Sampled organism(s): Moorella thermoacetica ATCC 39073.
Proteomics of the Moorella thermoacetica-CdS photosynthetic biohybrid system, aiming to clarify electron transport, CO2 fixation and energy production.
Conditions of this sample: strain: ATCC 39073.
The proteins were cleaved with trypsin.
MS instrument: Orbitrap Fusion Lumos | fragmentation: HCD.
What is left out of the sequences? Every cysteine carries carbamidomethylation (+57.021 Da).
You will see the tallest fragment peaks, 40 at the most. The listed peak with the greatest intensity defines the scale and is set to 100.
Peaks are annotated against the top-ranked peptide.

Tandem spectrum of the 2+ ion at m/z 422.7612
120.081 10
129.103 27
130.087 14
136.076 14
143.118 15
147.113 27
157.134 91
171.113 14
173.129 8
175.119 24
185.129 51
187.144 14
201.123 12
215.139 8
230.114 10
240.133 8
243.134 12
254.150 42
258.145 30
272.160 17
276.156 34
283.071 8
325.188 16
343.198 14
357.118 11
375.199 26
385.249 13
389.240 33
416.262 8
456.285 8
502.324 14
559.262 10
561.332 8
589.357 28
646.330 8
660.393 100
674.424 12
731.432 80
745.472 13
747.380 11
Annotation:
  147.113 y1 +K
  276.156 y2 +E
  389.240 y3 +L
  502.324 y4 +L
  589.357 y5 +S
  660.393 y6 +A
  731.432 y7 +A
  185.129 b2 +LA
  343.198 b4 +AS
  456.285 b5 +L
  129.103 y1-H2O
  130.087 y1-NH3
  258.145 y2-H2O
  325.188 b4-H2O
  157.134 a2
  173.129 internal SL-CO
  201.123 internal SL
  215.139 internal LE-CO
  230.114 internal AAS
  243.134 internal LE
  254.150 internal ASL-H2O
  272.160 internal ASL
Best match: LAASLLEK, secure
Formula: C38H69N9O12
Calculated monoisotopic mass: 843.5066 Da
Matched intensity: 75%
Cleavages seen: 7 of 7
Protein match: Phosphoesterase, RecJ-like protein (Moth_1052, Q2RJM3)
Organism: Moorella thermoacetica
Order not fixed by the main ion series: none